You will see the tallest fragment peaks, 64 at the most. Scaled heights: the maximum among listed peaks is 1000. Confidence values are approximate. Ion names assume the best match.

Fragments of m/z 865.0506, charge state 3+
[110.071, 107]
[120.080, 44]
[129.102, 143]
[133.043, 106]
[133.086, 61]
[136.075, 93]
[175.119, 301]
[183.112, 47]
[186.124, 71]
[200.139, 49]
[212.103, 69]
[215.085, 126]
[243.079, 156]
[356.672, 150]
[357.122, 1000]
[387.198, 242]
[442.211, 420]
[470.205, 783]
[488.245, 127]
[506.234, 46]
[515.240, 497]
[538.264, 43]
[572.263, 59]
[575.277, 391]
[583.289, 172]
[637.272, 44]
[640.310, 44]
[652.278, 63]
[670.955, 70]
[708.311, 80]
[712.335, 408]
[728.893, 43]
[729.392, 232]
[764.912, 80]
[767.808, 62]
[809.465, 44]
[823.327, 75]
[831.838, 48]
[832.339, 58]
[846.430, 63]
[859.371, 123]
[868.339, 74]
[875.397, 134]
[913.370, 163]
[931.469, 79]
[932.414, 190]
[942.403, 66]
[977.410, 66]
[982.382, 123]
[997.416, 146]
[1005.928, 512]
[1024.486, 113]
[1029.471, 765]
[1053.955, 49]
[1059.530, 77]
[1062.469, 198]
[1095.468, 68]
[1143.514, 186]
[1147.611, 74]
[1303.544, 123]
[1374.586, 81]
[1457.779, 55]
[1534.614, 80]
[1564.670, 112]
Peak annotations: 175.119 [y1] | 387.198 [y3] | 488.245 [y4] | 575.277 [y5] | 712.335 [y6] | 356.672 [y6++] | 875.397 [y7] | 932.414 [y8] | 1029.471 [y9] | 515.240 [y9++] | 1143.514 [y10] | 572.263 [y10++] | 1303.544 [y11] | 652.278 [y11++] | 1374.586 [y12] | 1534.614 [y13] | 767.808 [y13++] | 831.838 [y14++] | 913.370 [y15++] | 977.410 [y16++] | 1005.928 [y17++] | 1062.469 [y18++] | 243.079 [b2] | 357.122 [b3] | 470.205 [b4] | 583.289 [b5] | 640.310 [b6] | 931.469 [b8] | 1059.530 [b9] | 1564.670 [b13] | 506.234 [y9-H2O++] | 823.327 [y14-NH3++] | 997.416 [y17-NH3++] | 1053.955 [y18-NH3++] | 1095.468 [b19-NH3++] | 215.085 [a2] | 442.211 [a4] | 859.371 [p-NH3+++] | 186.124 [int GK] | 212.103 [int NP] | 110.071 [imm(H)] | 133.043 [imm(C(cam))] | 136.075 [imm(Y)] | 832.339 [y14++ isotope]
Rank 1: C(+39.99)VNLIGKYQC(+57.02)AC(+57.02)NPGYHSTPDR (75%); or none of these (25%)
Observed mass: 2592.130 Da

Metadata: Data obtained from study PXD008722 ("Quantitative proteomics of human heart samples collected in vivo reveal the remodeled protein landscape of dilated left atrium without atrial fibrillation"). The sample material stems from Homo sapiens. Sample details: material: right atrium biopsy; clinical group: mitral valve regurgitation; fraction: 12. The protease used was trypsin. Fragmentation by HCD; spectra measured on Q Exactive.